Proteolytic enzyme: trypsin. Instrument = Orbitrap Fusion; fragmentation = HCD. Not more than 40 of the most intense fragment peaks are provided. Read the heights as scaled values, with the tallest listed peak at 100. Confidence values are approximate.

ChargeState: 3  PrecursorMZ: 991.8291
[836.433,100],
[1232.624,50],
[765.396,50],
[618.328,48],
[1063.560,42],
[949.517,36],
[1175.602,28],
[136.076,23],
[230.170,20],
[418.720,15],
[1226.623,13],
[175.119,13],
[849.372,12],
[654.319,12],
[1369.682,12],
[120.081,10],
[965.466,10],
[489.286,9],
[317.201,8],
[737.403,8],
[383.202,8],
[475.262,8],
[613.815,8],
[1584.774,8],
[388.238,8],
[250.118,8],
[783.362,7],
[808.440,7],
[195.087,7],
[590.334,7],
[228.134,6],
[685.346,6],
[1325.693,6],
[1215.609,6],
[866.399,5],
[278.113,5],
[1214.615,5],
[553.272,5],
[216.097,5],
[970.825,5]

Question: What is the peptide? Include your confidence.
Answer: (+229.16)-SATEFAINYVNTHGPLVM(+15.99)ETNTYR
How sure: 99%
Competing matches: nothing close

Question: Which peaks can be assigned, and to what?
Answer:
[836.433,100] [b6+],
[1232.624,50] [y11-CH4SO+],
[765.396,50] [b5+],
[618.328,48] [b4+],
[1063.560,42] [b8+],
[949.517,36] [b7+],
[1175.602,28] [y10-CH4SO+],
[136.076,23] [Y immonium],
[230.170,20] [intact tag],
[418.720,15] [?],
[1226.623,13] [b9+],
[175.119,13] [y1+],
[849.372,12] [?],
[654.319,12] [y5+],
[1369.682,12] [y12-CH4SO+],
[120.081,10] [F immonium],
[965.466,10] [y8-CH4SO+],
[489.286,9] [b3+],
[317.201,8] [b1+],
[737.403,8] [a5+],
[383.202,8] [?],
[475.262,8] [?],
[613.815,8] [?],
[1584.774,8] [y14-CH4SO+],
[388.238,8] [b2+],
[250.118,8] [NY-CO internal],
[783.362,7] [y6+],
[808.440,7] [a6+],
[195.087,7] [HG internal],
[590.334,7] [a4+],
[228.134,6] [IN internal],
[685.346,6] [?],
[1325.693,6] [b10+],
[1215.609,6] [?],
[866.399,5] [y7-CH4SO+],
[278.113,5] [NY internal],
[1214.615,5] [?],
[553.272,5] [y4+],
[216.097,5] [NT internal],
[970.825,5] [?]

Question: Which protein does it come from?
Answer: Pyruvate dehydrogenase E1 component subunit alpha (Pdha1, Q7KVX1), residues 312 to 335 (not unique: other genes encoding it, 1).

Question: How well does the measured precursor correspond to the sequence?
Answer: Expected m/z 991.8253; deviation +3.8 ppm.